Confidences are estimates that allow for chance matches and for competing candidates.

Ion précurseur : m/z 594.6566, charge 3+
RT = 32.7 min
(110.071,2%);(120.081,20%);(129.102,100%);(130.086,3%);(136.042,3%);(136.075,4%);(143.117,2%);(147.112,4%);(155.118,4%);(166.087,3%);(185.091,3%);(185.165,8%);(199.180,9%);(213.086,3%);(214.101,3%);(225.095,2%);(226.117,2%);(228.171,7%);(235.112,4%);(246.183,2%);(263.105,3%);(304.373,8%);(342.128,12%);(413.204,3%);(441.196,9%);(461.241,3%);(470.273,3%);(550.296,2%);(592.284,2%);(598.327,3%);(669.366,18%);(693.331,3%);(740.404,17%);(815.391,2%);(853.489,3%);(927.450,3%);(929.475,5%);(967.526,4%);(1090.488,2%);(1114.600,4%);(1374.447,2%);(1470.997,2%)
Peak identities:
110.07	H immonium
120.08	F immonium
129.10	y1-18
130.09	y1-17
147.11	y1
228.17	b2
246.18	y2
342.13	int(PDE)
441.20	int(PDEV)
470.27	y4
598.33	y5
669.37	y6
740.40	y7
853.49	y8
929.48	b8
967.53	y9
1114.60	y10
ID: VKPDEVFNLAAQSHVK (99%)
Modified residues: none | Molecular formula: C80H128N22O24 | Monoisotopic mass: 1780.9472 Da | Share of listed intensity explained: 72% | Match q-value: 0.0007 | Stretches of unproven order: V1-K2, P3-V6, S13-H14

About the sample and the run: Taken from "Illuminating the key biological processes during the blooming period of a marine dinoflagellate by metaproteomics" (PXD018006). The sample was taken from Prorocentrum donghaiense. The peptides result from digestion with trypsin. Which instrument and fragmentation? Q Exactive HF and HCD.